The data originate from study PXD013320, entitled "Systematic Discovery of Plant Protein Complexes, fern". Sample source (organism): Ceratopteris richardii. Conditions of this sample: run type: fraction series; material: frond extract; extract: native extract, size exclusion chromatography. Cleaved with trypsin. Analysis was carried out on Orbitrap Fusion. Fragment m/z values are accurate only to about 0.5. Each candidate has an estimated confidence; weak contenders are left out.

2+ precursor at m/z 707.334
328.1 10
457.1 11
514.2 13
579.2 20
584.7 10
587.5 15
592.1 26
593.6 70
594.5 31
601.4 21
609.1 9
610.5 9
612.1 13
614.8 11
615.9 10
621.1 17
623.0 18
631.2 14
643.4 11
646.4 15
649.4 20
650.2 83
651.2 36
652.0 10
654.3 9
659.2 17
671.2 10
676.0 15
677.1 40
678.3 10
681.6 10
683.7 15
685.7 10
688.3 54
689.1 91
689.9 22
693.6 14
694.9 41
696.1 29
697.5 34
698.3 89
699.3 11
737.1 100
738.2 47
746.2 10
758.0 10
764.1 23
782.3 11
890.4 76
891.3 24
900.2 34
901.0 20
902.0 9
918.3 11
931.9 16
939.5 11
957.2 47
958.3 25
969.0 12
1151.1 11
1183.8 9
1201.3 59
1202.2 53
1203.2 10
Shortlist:
1. IVDEGYSPSYGAR (high, 99%)
PTMs: none; Elemental formula: C62H92N16O22; Matched intensity: 42%; Bond coverage: 6 of 12; Precursor neutral mass: 1412.653 Da
Annotation:
328.1 10 b3
457.1 11 b4
514.2 13 n/a
579.2 20 n/a
584.7 10 n/a
587.5 15 n/a
592.1 26 n/a
593.6 70 n/a
594.5 31 n/a
601.4 21 n/a
609.1 9 n/a
610.5 9 n/a
612.1 13 n/a
614.8 11 n/a
615.9 10 n/a
621.1 17 n/a
623.0 18 n/a
631.2 14 n/a
643.4 11 n/a
646.4 15 n/a
649.4 20 n/a
650.2 83 y6
651.2 36 y6 M+1
652.0 10 n/a
654.3 9 n/a
659.2 17 b6-H2O
671.2 10 n/a
676.0 15 n/a
677.1 40 b6
678.3 10 n/a
681.6 10 n/a
683.7 15 n/a
685.7 10 n/a
688.3 54 n/a
689.1 91 n/a
689.9 22 n/a
693.6 14 n/a
694.9 41 n/a
696.1 29 n/a
697.5 34 n/a
698.3 89 parent-H2O++
699.3 11 n/a
737.1 100 y7
738.2 47 y7 M+1
746.2 10 b7-H2O
758.0 10 n/a
764.1 23 b7
782.3 11 n/a
890.4 76 n/a
891.3 24 n/a
900.2 34 y8
901.0 20 y8 M+1
902.0 9 n/a
918.3 11 n/a
931.9 16 n/a
939.5 11 n/a
957.2 47 y9
958.3 25 y9 M+1
969.0 12 n/a
1151.1 11 n/a
1183.8 9 n/a
1201.3 59 y11
1202.2 53 y11 M+1
1203.2 10 n/a